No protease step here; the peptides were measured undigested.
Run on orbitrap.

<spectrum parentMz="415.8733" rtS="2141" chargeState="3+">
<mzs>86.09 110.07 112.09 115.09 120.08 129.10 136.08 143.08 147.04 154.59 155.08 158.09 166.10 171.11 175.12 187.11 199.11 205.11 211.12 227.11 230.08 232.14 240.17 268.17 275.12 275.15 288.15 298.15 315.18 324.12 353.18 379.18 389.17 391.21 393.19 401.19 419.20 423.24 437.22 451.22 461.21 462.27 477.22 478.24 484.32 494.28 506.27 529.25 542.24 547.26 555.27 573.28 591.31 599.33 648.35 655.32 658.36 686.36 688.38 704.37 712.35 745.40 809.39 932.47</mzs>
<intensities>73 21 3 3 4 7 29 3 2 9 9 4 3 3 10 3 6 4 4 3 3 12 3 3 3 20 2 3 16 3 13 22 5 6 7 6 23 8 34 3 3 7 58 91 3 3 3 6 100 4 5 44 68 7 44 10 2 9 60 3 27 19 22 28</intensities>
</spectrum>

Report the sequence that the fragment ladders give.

Since the precursor at m/z 415.8733 has charge 3+, its neutral mass is 1244.598 Da.

y ions in order from the C-terminus, measured from water plus a proton (19.018):
y1 175.12: +156.10 = R
y2 232.14: +57.02 = G
y3 379.18: +147.04 = M(+15.99)
y4 542.24: +163.06 = Y
y5 655.32: +113.08 = L/I
y6 712.35: +57.03 = G
y7 809.39: +97.04 = P
Spacing between the final y ion and MH+: 436.22 = an unread stretch

b series, N-terminal residue first, counted from a proton (1.007):
b? 437.22: +436.21 = an unread stretch
b? 704.37: +267.15 = an unread stretch

Combined: (436.21 Da)PGLYM[Oxidation]GR. These steps give only the mass of each gap. L stands for leucine or isoleucine, which have the same mass.

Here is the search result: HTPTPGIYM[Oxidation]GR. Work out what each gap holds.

- HTPT: calculated 436.207, observed 436.21
The peptide's calculated mass is 1244.597 Da.

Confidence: very high
Marked peaks: 542.24 is y4, 478.24 is y4-CH4SO, 573.28 is b6-H2O, 648.35 is y6-CH4SO, 437.22 is b4, 136.08 is immonium Y, 712.35 is y6, 419.20 is b4-H2O, 379.18 is y3, 809.39 is y7, 110.07 is immonium H, 745.40 is y7-CH4SO, 315.18 is y3-CH4SO, 353.18 is internal PTPG, 232.14 is y2, 655.32 is y5, 175.12 is y1, 686.36 is b7-H2O, 155.08 is internal PG, 199.11 is internal TP, 158.09 is y1-NH3, 211.12 is a2, 112.09 is immonium R-NH3, 704.37 is b7, 268.17 is internal PGI, 171.11 is internal GI